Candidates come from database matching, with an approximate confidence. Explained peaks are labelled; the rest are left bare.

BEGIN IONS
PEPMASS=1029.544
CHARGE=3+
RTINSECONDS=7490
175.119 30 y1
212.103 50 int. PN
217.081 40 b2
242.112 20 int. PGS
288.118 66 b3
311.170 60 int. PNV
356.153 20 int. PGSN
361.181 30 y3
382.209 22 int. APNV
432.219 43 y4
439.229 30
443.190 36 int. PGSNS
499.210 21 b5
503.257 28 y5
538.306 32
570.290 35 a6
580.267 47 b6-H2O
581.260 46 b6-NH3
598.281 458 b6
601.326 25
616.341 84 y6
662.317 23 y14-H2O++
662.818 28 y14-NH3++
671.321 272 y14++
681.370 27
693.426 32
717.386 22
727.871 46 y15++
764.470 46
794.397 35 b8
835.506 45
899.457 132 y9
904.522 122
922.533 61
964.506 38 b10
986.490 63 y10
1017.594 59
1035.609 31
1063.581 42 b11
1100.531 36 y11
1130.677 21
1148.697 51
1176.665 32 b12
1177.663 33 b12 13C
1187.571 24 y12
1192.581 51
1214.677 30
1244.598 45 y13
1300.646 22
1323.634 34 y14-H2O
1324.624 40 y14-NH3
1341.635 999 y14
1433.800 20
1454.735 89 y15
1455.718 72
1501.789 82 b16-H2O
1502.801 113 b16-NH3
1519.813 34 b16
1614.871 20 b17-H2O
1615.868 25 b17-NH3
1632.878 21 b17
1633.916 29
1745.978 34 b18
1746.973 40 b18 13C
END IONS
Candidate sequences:
* SEAPNVPVGLVLNAASIIPGSNSPADLAAGER (99%)
Formula: C133H220N38O46; Theoretical neutral mass: 3085.6044 Da; Explained intensity: 81%; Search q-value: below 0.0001; Source protein: Beta-glucosidase (abg, Q1MBM6); Protein positions: 215-246; Residues whose order the peaks leave open: S1-E2, P4-N5, P7-V8, G9-L10, N13-S16, P24-D26, G30-E31

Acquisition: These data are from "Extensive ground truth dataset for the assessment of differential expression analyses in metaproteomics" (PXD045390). Peptides were produced with trypsin as the protease. For these measurements the instrument was Orbitrap Exploris 480 and fragmentation was done by HCD.